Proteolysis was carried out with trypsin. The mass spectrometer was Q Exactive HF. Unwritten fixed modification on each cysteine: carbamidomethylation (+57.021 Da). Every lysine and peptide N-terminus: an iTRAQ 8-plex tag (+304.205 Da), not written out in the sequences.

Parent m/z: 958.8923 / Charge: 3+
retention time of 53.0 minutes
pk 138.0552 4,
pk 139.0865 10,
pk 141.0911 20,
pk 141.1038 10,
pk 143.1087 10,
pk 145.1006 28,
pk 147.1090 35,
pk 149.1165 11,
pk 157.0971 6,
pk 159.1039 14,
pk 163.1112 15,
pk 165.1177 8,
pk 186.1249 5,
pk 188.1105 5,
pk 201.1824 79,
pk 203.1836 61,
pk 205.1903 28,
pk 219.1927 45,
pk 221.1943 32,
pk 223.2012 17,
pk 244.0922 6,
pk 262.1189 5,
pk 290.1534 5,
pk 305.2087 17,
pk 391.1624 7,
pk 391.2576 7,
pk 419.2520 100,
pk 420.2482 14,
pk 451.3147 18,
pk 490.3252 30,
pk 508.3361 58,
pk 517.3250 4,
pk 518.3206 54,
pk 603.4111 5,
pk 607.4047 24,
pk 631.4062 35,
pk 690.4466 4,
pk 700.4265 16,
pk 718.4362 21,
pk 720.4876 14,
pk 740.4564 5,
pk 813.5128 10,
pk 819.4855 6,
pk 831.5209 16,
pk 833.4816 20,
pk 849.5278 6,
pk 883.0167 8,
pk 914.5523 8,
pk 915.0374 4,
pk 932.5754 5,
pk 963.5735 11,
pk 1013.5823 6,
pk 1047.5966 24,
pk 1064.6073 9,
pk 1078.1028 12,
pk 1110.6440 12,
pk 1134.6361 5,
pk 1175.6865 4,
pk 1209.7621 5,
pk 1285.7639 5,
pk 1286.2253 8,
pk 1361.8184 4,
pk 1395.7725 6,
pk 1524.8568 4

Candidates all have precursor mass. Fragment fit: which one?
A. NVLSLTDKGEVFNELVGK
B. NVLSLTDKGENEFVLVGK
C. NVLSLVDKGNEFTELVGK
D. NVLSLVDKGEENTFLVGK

The answer is A. Totals of matched b and y ions: 22 for A, 17 for B, 13 for C and 11 for D.

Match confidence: firm
Assignments: 419.2520 b1; 508.3361 y2; 518.3206 b2; 631.4062 b3; 490.3252 a2; 607.4047 y3; 1047.5966 b7; 718.4362 b4; 833.4816 b10^2; 451.3147 y1; 305.2087 whole tag; 700.4265 b4-18; 831.5209 b5; 720.4876 y4; 1078.1028 b14^2; 1110.6440 y7; 963.5735 y6; 813.5128 b5-18; 914.5523 y11^2; 883.0167 b11^2; 391.2576 a1; 391.1624 internal FNE; 849.5278 y5; 157.0971 internal VG; 1013.5823 b13^2; 244.0922 internal NE; 1395.7725 y10; 740.4564 b8^2; 262.1189 internal FN; 1134.6361 b15^2; 932.5754 b6; 603.4111 a3; 690.4466 a4